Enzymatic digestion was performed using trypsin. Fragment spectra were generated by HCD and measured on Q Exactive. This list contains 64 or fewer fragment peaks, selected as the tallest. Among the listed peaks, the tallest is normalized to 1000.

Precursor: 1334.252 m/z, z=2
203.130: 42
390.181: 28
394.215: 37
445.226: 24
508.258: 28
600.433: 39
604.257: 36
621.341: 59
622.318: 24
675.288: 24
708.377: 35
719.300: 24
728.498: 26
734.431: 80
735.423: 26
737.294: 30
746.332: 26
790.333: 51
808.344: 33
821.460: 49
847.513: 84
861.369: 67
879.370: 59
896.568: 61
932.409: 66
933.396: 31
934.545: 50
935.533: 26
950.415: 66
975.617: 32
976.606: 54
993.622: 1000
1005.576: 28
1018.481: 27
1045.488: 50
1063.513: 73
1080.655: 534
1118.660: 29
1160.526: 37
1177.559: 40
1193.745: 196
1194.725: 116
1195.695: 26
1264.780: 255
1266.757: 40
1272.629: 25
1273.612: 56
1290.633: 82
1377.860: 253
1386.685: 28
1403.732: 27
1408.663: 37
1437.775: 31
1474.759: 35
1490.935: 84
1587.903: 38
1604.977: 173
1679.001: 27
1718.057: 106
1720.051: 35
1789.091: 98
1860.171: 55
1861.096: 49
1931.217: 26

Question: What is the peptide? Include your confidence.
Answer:
1. GFGGAMTDAAALNILALSPPAQNLLLK [99%]

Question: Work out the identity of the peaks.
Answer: 390.181 (b5) | 394.215 (internal-PPAQ) | 508.258 (internal-PPAQN) | 604.257 (b7-H2O) | 621.341 (internal-PPAQNL) | 719.300 (b8-H2O) | 737.294 (b8) | 790.333 (b9-H2O) | 808.344 (b9) | 861.369 (b10-H2O) | 879.370 (b10) | 896.568 (y8) | 932.409 (b11-H2O) | 950.415 (b11) | 976.606 (y9-NH3) | 993.622 (y9) | 1045.488 (b12-H2O) | 1063.513 (b12) | 1080.655 (y10) | 1160.526 (b13-NH3) | 1177.559 (b13) | 1193.745 (y11) | 1264.780 (y12) | 1272.629 (b14-H2O) | 1273.612 (b14-NH3) | 1290.633 (b14) | 1377.860 (y13) | 1386.685 (b15-NH3) | 1403.732 (b15) | 1474.759 (b16) | 1490.935 (y14) | 1604.977 (y15) | 1718.057 (y16) | 1789.091 (y17) | 1860.171 (y18) | 1931.217 (y19)

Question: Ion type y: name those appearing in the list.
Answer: y8, y9, y10, y11, y12, y13, y14, y15, y16, y17, y18 and y19.

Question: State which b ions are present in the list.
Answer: b5, b8, b9, b10, b11, b12, b13, b14, b15 and b16.

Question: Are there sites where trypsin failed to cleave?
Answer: Missed cleavages: none.

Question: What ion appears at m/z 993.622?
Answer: m/z 993.622 is labelled y9, which refers to the last 9 residues (PPAQNLLLK), charge 1+.